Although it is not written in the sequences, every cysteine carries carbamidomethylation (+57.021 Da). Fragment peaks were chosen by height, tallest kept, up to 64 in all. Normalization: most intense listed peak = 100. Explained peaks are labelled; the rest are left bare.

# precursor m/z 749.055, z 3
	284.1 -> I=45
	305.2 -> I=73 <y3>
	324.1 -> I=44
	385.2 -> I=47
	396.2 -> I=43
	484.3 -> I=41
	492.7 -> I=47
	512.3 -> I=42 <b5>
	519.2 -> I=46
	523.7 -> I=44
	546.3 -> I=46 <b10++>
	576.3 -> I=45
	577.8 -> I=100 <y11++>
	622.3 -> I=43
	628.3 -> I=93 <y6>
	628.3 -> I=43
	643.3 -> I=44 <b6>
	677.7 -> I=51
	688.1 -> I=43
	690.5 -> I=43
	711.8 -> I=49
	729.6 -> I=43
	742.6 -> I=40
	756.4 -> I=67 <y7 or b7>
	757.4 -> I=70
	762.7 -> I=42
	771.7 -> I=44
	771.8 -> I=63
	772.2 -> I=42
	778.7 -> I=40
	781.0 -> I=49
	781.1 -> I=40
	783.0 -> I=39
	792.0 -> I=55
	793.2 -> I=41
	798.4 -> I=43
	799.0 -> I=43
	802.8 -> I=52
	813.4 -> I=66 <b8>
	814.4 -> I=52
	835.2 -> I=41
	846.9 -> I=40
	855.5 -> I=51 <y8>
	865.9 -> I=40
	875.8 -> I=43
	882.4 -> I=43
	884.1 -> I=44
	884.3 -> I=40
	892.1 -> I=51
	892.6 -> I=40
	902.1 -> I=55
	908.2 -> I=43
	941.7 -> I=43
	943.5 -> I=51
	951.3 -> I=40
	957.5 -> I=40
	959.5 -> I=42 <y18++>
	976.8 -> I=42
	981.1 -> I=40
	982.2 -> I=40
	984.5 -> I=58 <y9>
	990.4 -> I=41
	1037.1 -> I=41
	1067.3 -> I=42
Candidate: NGRLAMIGMFGLEVQSHVTGK (firm, 99%)
Elemental formula: C97H161N29O28S2
Calculated mass: 2244.1507 Da
Cleavages seen: 9 of 20
Precursor neutral mass: 2244.143 Da
Residues the ladder does not order: N1-R3, L4-A5, I7-G8, M9-F10, G11-L12, V14-Q15, S16-V18, T19-K21

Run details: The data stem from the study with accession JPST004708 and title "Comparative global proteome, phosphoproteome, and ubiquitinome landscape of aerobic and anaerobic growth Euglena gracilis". Material from Euglena gracilis was analysed. Sample details: strain: NIES-48; material: cells; treatment: anaerobic (sealed, dark, no shaking, 2 days); medium: nitrogen-free modified Cramer-Myers medium pH 3.5; extract: K-epsilon-GG ubiquitin remnant peptide enrichment; method: timsTOF HT, 60 min gradient, DDA. The proteins were cleaved with trypsin. Fragment tolerance: 0.5 m/z.